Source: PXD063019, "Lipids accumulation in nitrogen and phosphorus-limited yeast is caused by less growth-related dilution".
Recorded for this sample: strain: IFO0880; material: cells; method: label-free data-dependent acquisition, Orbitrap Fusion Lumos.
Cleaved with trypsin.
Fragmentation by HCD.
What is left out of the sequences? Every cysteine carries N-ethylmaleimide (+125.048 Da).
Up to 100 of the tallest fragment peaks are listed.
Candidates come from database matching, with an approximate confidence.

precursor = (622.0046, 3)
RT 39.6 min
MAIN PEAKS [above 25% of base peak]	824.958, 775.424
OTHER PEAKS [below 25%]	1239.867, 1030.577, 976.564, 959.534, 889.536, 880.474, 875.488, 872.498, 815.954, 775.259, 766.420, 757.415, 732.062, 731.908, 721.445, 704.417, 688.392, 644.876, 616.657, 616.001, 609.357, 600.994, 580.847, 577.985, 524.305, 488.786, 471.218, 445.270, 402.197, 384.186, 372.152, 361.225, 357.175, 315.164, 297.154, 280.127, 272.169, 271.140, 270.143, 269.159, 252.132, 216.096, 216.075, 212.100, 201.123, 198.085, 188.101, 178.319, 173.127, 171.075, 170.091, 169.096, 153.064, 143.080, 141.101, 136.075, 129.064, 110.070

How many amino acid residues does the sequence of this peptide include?
19 residues in total.

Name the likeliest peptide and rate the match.
#1 NTVSSSAGLASPAPPVRPR (99%)

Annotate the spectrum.
* 129.064 = AG internal
* 141.101 = PA-CO internal
* 169.096 = PA internal
* 173.127 = TV-CO internal
* 188.101 = a2
* 198.085 = b2-H2O
* 201.123 = TV internal
* 216.096 = b2
* 272.169 = y2
* 297.154 = b3-H2O
* 315.164 = b3
* 361.225 = y6^2
* 384.186 = b4-H2O
* 402.197 = b4
* 445.270 = y8^2
* 471.218 = b5-H2O
* 488.786 = y9^2
* 524.305 = y10^2
* 580.847 = y11^2
* 609.357 = y12^2
* 616.001 = precursor-H2O^3
* 644.876 = y13^2
* 688.392 = y14^2
* 704.417 = y6-NH3
* 721.445 = y6
* 731.908 = y15^2
* 766.420 = y16-H2O^2
* 775.424 = y16^2
* 815.954 = y17-H2O^2
* 824.958 = y17^2
* 875.488 = y18^2
* 889.536 = y8
* 959.534 = y9-NH3
* 976.564 = y9
* 1030.577 = y10-NH3

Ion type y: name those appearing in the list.
y2, y6, y8, y9, y10, y11, y12, y13, y14, y15, y16, y17 and y18.

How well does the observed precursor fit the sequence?
The calculated m/z equals 622.0060; accordingly, the error equals -2.3 ppm.

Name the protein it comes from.
Uncharacterized protein (FGENESH: predicted gene_7.223, A0A0K3CH97, Rhodotorula toruloides), residues 380 to 398.

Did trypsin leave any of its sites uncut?
No missed cleavages.